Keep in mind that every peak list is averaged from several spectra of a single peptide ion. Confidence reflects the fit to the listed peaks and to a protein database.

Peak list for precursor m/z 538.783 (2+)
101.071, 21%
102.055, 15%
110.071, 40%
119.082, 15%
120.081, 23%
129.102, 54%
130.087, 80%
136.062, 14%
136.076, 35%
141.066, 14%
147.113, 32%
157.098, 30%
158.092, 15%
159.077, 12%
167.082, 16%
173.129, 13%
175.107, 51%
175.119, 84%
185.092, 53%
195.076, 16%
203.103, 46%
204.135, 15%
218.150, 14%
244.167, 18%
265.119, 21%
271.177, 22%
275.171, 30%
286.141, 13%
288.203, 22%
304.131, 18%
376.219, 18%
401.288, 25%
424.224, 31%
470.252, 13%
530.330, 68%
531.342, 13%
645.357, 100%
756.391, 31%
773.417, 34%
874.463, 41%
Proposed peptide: TTTQN(+0.98)EILR (confident, 99%)
Modifications: deamidation on N5; Theoretical neutral mass: 1075.5510 Da; Intensity explained: 53%; Bond coverage: 7 of 8; Protein: Galactose/methyl galactoside import ATP-binding protein MglA (mglA, P0AAG8)
Explained peaks: 175.119: y1 +R, 288.203: y2 +L, 401.288: y3 +I, 530.330: y4 +E, 645.357: y5 +N(+0.98), 773.417: y6 +Q, 874.463: y7 +T, 203.103: b2 +TT, 158.092: y1-NH3, 271.177: y2-NH3, 756.391: y6-NH3, 185.092: b2-H2O, 286.141: b3-H2O, 175.107: a2, 101.071: immonium Q, 102.055: immonium E, 531.342: y4 iso1

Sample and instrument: Sample source (organism): Escherichia coli. Which fragmentation method? HCD.